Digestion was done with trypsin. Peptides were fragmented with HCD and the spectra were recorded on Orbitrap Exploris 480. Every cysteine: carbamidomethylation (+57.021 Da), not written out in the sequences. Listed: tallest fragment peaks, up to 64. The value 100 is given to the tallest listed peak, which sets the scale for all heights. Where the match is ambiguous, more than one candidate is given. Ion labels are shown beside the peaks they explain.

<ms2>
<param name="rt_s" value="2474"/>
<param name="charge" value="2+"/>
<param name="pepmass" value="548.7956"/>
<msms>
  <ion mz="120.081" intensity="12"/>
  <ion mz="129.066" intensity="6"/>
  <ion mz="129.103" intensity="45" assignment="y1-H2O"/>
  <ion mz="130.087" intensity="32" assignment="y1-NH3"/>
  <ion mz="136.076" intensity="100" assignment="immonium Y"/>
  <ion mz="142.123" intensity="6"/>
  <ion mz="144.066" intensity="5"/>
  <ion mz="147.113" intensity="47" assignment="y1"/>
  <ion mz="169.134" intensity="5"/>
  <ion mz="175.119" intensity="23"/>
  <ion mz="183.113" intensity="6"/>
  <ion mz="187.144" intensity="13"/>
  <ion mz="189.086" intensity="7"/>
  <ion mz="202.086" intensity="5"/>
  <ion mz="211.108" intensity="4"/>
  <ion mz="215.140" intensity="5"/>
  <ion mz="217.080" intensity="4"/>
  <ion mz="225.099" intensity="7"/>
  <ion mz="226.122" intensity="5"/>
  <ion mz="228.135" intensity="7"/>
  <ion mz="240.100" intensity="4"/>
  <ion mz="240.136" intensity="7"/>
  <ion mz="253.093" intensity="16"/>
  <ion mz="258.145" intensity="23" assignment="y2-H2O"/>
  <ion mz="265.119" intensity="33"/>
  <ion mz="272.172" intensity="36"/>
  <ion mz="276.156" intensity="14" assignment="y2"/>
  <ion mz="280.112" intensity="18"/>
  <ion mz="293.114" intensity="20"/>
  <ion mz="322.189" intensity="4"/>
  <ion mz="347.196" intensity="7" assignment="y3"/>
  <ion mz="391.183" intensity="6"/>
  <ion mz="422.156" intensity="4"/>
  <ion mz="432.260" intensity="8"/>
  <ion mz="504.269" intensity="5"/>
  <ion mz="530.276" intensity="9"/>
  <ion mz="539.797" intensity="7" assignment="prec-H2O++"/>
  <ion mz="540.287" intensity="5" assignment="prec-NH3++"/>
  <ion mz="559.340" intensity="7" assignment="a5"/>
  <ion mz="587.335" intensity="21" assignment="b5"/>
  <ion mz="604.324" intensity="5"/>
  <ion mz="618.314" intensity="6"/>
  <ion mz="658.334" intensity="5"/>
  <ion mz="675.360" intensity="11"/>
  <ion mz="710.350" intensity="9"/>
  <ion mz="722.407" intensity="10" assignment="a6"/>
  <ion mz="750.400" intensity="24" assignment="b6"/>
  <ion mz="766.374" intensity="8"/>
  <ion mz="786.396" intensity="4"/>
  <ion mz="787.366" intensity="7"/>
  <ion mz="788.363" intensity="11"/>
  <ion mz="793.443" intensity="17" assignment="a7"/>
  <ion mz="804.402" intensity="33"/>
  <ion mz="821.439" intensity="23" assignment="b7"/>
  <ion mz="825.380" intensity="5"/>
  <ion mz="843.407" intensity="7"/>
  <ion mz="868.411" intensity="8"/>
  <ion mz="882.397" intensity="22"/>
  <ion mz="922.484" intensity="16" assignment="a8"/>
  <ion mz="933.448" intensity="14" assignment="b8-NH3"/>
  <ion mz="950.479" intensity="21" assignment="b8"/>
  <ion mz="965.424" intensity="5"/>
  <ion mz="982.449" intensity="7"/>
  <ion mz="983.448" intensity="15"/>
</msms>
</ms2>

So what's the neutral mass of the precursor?
1095.577 Da, i.e. (m/z − 1.00728) × 2.

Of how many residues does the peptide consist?
The peptide has 9 residues.

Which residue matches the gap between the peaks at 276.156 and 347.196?
The gap amounts to 71.040; the matching residue is alanine (A) at residue mass 71.037.

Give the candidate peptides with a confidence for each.
RLMSVYAEK (prob. 98%)